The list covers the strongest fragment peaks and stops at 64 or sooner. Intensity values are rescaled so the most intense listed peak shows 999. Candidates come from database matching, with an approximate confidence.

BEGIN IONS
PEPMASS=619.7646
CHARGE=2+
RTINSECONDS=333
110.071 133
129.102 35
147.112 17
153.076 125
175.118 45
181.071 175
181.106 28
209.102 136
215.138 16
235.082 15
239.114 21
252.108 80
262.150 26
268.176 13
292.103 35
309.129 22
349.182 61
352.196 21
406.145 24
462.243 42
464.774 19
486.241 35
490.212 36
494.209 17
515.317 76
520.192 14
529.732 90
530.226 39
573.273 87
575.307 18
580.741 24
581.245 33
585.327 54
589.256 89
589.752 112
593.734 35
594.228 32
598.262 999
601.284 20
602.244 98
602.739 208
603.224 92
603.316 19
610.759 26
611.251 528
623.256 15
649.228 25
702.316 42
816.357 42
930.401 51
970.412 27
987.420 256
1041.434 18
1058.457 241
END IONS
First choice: (carb)-HAGNNESHSSR
Confidence: almost certain, 99%
Molecular formula: C46H71N21O20
Monoisotopic mass: 1237.5184 Da
Precursor error: -3.0 ppm
Bonds covered: 10 of 10
Protein's organism: Homo sapiens
Fragment assignments: 611.251 = precursor-NH3++; 987.420 = y9; 1058.457 = y10; 181.071 = b1; 110.071 = immonium H; 153.076 = a1; 529.732 = y10++; 573.273 = y5; 252.108 = b2; 349.182 = y3; 930.401 = y8; 175.118 = y1; 816.357 = y7; 702.316 = y6; 486.241 = y4; 262.150 = y2; 610.759 = precursor-H2O++; 649.228 = b6-NH3; 406.145 = b4-NH3; 309.129 = b3; 1041.434 = y10-NH3; 494.209 = y9++; 520.192 = b5-NH3

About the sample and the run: Species sampled: Homo sapiens. Experimental condition: material: cell line; strain: 59M. Protease for the digest: trypsin. Fragmentation used: HCD.